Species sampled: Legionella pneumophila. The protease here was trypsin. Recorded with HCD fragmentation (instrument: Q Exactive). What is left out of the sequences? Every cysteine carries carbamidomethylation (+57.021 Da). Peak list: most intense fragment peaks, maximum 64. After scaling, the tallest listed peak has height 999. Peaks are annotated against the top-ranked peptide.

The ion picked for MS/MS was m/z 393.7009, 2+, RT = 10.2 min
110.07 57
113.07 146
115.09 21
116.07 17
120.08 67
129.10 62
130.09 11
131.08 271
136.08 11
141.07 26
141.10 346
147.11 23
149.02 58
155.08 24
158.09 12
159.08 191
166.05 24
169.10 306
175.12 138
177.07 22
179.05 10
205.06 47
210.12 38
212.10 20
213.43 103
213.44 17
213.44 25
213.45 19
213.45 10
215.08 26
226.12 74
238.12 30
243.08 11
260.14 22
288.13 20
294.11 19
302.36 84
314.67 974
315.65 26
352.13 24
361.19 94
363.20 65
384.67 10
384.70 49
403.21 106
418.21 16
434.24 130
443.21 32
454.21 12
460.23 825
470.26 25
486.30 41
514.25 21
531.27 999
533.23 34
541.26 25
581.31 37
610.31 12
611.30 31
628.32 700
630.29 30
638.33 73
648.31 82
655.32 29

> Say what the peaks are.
{"175.12": "y1 +R", "403.21": "y3 +PM", "460.23": "y4 +G", "531.27": "y5 +A", "628.32": "y6 +P", "314.67": "y6 2+", "159.08": "b2 +GT", "158.09": "y1-NH3", "443.21": "y4-NH3", "514.25": "y5-NH3", "611.30": "y6-NH3", "141.07": "b2-H2O", "238.12": "b3-H2O", "131.08": "a2", "384.70": "prec-H2O 2+", "141.10": "int(PA-CO)", "155.08": "int(GP)", "169.10": "int(PA)", "226.12": "int(PAG)", "454.21": "int(PAGPM)"}

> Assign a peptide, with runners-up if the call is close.
GTPAGPMR
Estimated confidence: very strong, 98%
Also possible: none found

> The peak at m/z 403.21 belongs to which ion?
m/z 403.21 is identified as y3, representing the last 3 residues (PMR), charge 1+.

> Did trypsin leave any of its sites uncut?
It has none.

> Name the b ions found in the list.
b2.